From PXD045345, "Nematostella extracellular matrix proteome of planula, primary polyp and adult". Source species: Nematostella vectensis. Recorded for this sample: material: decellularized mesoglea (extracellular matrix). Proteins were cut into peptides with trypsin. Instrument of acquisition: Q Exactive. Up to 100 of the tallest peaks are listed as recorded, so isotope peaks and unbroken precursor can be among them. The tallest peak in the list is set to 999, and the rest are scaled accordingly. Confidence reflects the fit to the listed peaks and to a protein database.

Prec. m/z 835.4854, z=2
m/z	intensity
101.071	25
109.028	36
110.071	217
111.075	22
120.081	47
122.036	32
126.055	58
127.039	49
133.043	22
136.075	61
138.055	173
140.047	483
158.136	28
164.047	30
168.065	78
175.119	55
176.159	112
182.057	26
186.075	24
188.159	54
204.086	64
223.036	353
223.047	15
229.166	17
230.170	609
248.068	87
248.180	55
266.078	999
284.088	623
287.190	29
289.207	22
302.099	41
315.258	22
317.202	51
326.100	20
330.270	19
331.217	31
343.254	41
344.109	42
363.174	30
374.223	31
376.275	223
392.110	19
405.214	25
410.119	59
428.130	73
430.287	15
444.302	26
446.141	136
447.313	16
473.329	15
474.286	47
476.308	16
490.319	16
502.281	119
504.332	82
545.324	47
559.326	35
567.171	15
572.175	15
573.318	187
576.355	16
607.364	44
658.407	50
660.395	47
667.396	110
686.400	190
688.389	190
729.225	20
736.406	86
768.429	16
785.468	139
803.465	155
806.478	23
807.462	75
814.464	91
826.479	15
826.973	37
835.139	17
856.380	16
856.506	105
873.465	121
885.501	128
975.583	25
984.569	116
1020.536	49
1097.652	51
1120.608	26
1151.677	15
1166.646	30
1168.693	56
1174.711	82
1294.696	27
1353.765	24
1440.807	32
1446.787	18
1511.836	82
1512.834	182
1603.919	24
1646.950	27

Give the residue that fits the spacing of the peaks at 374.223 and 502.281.
Observed difference: 128.058. Matching residue: glutamine (Q). Residue mass: 128.059.

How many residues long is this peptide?
11 residues.

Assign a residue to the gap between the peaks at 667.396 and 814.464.
The residue matching the gap of 147.068 is phenylalanine (F), residue mass 147.068.

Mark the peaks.
tag ion at 230.170, y1 at 376.275, b5 at 686.400, b4 at 573.318, b6 at 785.468, y5 at 885.501, b3 at 502.281, y6 at 984.569, y3 at 667.396, b7 at 856.506, y4 at 814.464, y2 at 504.332, imm Y at 136.075, y8 at 1168.693, b1 at 317.202, y7 at 1097.652, a5 at 658.407, a3 at 474.286, a4 at 545.324, imm F at 120.081, parent-NH3++ at 826.973, b2 at 374.223, b9 at 1166.646, b10 at 1294.696, imm Q at 101.071, y10 at 1353.765, a1 at 289.207, parent-H2O++ at 826.479

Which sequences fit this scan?
[TMT6plex]-SGQAIVAFYQK[TMT6plex]
Match confidence: 99%
Other contenders: none

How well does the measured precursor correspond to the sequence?
Referenced to the computed m/z of 835.4875, the error is -2.5 ppm.